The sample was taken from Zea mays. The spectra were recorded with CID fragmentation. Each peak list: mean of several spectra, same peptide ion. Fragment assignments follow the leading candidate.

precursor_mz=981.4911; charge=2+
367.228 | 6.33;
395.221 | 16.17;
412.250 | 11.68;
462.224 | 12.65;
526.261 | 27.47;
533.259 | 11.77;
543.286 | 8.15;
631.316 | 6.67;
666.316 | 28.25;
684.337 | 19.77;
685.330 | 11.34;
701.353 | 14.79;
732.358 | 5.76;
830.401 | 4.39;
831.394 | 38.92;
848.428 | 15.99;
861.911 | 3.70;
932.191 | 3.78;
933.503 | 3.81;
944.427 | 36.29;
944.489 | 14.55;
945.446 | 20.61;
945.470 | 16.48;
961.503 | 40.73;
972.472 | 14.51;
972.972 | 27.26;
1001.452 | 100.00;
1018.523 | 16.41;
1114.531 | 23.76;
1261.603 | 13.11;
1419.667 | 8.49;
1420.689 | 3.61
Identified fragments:
mz,ion
462.224,y4
533.259,y5 +A
732.358,y7 +QA
944.427,y9 +PD
1001.452,y10 +G
1114.531,y11 +L
1261.603,y12 +F
1419.667,y14 +SA
412.250,b4
543.286,b5 +M
701.353,b7 +SA
848.428,b8 +F
961.503,b9 +L
1018.523,b10 +G
395.221,b4-NH3
526.261,b5-NH3
830.401,b8-H2O
831.394,b8-NH3
933.503,a9
972.472,precursor-H2O(2+)
972.972,precursor-NH3(2+)
945.446,y9 M+1
1420.689,y14 M+1
Peptide call: QLAVMSAFLGPDQAATEGR
Chance of being right: 99%
Competing matches: nothing close
Formula: C84H136N24O28S; Calculated mass: 1960.9677 Da; Explained intensity: 81%; Bond coverage: 9 of 18; Residues whose order the peaks leave open: Q1-V4, S6-A7, P11-D12, Q13-A14, T16-R19